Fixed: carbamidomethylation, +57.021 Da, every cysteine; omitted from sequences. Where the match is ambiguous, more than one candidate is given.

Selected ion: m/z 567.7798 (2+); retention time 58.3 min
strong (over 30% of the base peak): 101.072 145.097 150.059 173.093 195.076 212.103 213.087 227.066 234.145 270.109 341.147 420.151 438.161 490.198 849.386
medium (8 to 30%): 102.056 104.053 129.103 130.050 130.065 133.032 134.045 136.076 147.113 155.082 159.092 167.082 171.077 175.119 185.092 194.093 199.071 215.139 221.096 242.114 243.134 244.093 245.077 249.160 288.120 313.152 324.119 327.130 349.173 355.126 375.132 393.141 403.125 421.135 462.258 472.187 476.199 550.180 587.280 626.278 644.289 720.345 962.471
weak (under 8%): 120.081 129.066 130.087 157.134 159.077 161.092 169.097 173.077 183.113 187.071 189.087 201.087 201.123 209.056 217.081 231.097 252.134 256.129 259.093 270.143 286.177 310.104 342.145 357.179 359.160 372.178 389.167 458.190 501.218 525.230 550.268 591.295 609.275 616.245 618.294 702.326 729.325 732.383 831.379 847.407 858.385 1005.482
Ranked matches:
* TALEEEIN(+0.98)SK | confident, 99%
Chemical formula: C47H79N11O21; Intensity explained: 25%; Backbone bonds with an ion: 8 of 9; Protein match: IQ motif containing GTPase activating protein 2 (IQGAP2, A0A8V0Y7K9); Protein's organism: Gallus gallus; Precursor neutral mass: 1133.545 Da; Order not fixed by the main ion series: T1-A2
What each peak is: 102.056 (immonium E), 129.103 (y1-H2O), 130.087 (y1-NH3), 145.097 (a2), 147.113 (y1), 155.082 (b2-H2O), 173.093 (b2), 234.145 (y2), 286.177 (b3), 349.173 (y3), 372.178 (internal-LEE), 462.258 (y4), 501.218 (internal-LEEE), 591.295 (y5), 702.326 (y6-H2O), 720.345 (y6), 831.379 (y7-H2O), 849.386 (y7), 962.471 (y8)

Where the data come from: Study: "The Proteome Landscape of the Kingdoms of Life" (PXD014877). The sample: organism: Gallus gallus; fraction: high-pH fraction 7. The digestion used trypsin. The instrument was Q Exactive, and the fragmentation method was HCD.